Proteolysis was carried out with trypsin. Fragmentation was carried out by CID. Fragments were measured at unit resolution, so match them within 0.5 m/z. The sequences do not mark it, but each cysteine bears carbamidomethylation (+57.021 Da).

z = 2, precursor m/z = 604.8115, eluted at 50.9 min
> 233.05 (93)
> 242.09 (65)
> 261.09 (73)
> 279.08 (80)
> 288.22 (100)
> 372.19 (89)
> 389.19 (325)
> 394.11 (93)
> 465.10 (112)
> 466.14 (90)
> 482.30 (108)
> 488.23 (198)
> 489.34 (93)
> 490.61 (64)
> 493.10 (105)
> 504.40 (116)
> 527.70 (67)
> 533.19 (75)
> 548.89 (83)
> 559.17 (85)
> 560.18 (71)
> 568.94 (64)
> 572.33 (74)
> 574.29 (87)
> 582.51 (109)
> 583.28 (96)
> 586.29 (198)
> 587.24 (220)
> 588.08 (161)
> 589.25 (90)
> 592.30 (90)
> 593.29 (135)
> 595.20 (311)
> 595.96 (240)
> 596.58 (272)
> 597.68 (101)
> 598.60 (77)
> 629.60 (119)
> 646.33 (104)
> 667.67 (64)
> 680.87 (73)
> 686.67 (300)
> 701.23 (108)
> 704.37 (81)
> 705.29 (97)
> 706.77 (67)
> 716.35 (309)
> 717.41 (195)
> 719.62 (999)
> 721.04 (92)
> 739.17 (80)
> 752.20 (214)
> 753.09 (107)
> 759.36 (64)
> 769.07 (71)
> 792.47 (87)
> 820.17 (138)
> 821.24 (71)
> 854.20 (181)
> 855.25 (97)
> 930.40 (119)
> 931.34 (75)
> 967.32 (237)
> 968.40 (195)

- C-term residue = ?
  That is arginine (R).

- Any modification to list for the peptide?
  Modifications to report: none.

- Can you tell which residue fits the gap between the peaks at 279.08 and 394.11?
  The residue matching the gap of 115.03 is aspartate (D), residue mass 115.03.

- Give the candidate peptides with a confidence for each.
  YDDVDLVTIR (confident, 99%)

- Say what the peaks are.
  288.22: y2; 389.19: y3; 488.23: y4; 716.35: y6; 930.40: y8; 279.08: b2; 394.11: b3; 493.10: b4; 372.19: y3-NH3; 261.09: b2-H2O; 465.10: a4; 931.34: y8 M+1

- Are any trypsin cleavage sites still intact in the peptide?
  No site was missed.

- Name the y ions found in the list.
  y2, y3, y4, y6 and y8.

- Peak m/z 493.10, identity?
  That peak, m/z 493.10, is b4: the first 4 residues (YDDV), charge 1+.